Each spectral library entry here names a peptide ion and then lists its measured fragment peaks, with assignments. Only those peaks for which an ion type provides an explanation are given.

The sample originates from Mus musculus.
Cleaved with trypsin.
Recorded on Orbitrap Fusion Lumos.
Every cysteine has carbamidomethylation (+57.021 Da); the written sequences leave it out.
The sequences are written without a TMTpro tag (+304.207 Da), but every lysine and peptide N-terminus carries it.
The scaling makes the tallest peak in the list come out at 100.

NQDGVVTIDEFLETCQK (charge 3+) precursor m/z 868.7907
120.0817 38 immonium F
187.1442 17 int. TI-CO
201.1246 12 int. VT
215.1378 12 int. TI
305.2177 13 cleaved tag
330.1684 21 int. TID
451.3213 68 y1
562.3628 17 y2-NH3
579.3788 27 y2
662.3416 26 b3
719.3664 76 b4
739.4157 24 y3
790.4440 29 a5
818.4321 100 b5
840.4620 30 y4
917.5129 61 b6
969.5082 17 y5
1000.5363 18 b7-H2O
1001.5485 21 b7-H2O isotope
1018.5469 28 b7
Certainty: almost certain, 99%

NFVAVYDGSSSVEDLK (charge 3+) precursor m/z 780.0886
120.0816 21 immonium F
136.0762 34 immonium Y
305.2156 32 cleaved tag
336.1209 6 int. YDG
419.2606 10 b1
451.3219 73 y1
564.4066 24 y2
566.3281 36 b2
665.3965 35 b3
679.4386 15 y3
736.4338 100 b4
808.4771 26 y4
835.5049 57 b5
Certainty: almost certain, 99%

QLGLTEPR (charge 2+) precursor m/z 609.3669
112.0874 4 immonium R-NH3
158.0935 5 y1-NH3
175.1196 27 y1
255.1463 28 y2-NH3
272.1727 100 y2
305.2152 16 cleaved tag
383.2037 4 y3-H2O
405.2813 6 a1
433.2740 21 b1
546.3570 8 b2
603.3803 18 b3
672.3771 7 y6
688.4703 6 a4
716.4615 11 b4
785.4509 12 y7
799.5049 4 b5-H2O
817.5123 4 b5
918.5574 3 a6
928.5460 3 b6-H2O
946.5574 8 b6
Certainty: almost certain, 99%